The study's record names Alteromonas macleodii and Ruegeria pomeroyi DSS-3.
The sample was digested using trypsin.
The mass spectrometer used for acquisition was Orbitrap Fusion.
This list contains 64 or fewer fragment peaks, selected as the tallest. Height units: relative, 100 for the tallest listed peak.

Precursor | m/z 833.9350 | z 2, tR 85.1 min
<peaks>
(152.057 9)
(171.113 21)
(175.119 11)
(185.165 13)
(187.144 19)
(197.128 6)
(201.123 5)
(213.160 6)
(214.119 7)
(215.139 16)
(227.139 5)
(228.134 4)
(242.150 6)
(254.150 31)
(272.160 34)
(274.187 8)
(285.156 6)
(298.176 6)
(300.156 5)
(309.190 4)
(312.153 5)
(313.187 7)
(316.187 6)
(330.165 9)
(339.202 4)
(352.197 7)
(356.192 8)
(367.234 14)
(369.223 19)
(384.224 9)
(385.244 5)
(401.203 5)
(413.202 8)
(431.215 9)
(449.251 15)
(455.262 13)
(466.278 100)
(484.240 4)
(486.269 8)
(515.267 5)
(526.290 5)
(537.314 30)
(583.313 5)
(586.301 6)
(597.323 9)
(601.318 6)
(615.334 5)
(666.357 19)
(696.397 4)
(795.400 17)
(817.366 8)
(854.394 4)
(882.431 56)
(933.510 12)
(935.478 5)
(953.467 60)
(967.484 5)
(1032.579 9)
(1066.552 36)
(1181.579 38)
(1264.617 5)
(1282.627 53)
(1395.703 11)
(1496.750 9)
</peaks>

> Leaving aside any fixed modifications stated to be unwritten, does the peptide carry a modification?
No, there is none to report.

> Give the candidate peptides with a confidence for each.
AVTLTDLASEEAPPPR (99%)

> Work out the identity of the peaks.
171.113 b2; 175.119 y1; 187.144 internal-TL-CO; 197.128 internal-TL-H2O; 201.123 internal-VT; 215.139 internal-TL; 254.150 b3-H2O; 272.160 b3; 298.176 internal-TLT-H2O; 300.156 internal-DLA; 312.153 internal-LTD-H2O; 316.187 internal-TLT; 330.165 internal-LTD; 352.197 y3-NH3; 367.234 b4-H2O; 369.223 y3; 385.244 b4; 401.203 internal-TDLA; 431.215 internal-TLTD; 449.251 y4-NH3; 466.278 y4; 537.314 y5; 583.313 b6-H2O; 601.318 b6; 666.357 y6; 696.397 b7-H2O; 795.400 y7; 882.431 y8; 953.467 y9; 1066.552 y10; 1181.579 y11; 1264.617 y12-H2O; 1282.627 y12; 1395.703 b14; 1496.750 y14

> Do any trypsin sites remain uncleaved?
It has none.

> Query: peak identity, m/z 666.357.
At m/z 666.357 the ion is y6, which denotes the last 6 residues (EAPPPR), charge 1+.

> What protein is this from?
DNA repair protein RadA (radA, Q5LQ22, Ruegeria pomeroyi), residues 53 to 68.

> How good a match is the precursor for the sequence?
The calculated value is m/z 833.9360, and the resulting error is -1.1 ppm.